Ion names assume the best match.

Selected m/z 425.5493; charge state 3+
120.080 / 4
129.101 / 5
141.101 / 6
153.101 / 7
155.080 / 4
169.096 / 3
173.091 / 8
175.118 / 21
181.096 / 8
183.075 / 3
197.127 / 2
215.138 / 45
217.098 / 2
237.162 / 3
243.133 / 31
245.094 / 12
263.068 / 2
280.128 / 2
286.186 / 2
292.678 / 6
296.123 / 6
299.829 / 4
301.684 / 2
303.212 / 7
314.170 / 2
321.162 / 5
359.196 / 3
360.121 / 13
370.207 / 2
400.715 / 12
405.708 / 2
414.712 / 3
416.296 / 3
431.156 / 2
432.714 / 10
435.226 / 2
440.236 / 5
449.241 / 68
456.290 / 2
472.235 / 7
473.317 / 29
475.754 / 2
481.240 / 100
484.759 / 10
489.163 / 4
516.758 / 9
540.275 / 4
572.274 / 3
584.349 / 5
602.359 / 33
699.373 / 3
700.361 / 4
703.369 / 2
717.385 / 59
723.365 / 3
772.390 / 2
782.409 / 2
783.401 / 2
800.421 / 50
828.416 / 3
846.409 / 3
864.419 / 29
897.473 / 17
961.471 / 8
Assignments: y1 = 175.118; y2 = 303.212; y3 = 416.296; y4 = 473.317; y4(2+) = 237.162; y5 = 602.359; y5(2+) = 301.684; y6 = 717.385; y6(2+) = 359.196; y7 = 864.419; y7(2+) = 432.714; y8 = 961.471; y8(2+) = 481.240; y8(3+) = 321.162; y9(2+) = 516.758; b2 = 243.133; b3 = 314.170; y2-NH3 = 286.186; y4-NH3 = 456.290; y5-H2O = 584.349; y5-H2O(2+) = 292.678; y6-H2O = 699.373; y6-NH3 = 700.361; y7-CH4SO = 800.421; y7-H2O = 846.409; y7-CH4SO(2+) = 400.715; y8-CH4SO = 897.473; y8-CH4SO(2+) = 449.241; y8-H2O(2+) = 472.235; y9-CH4SO(2+) = 484.759; y10-H2O(2+) = 572.274; a2 = 215.138; int. AP-CO = 141.101; int. AP = 169.096; int. PM[Oxidation]-CO = 217.098; int. PM[Oxidation] = 245.094; int. M[Oxidation]D = 263.068; int. PM[Oxidation]D = 360.121; int. APM[Oxidation]D = 431.156; int. PM[Oxidation]DE = 489.163
Rank 1: IEAPM[Oxidation]DEGLKR, near certain
Mods: oxidation on M5; Calculated monoisotopic mass: 1273.6336 Da; Explained intensity: 88%; Cleavages seen: 9 of 10; Order taken from the database: I1-E2

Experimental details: The proteins had been digested by trypsin. Spectra were acquired by HCD fragmentation; the instrument was Orbitrap Fusion Lumos.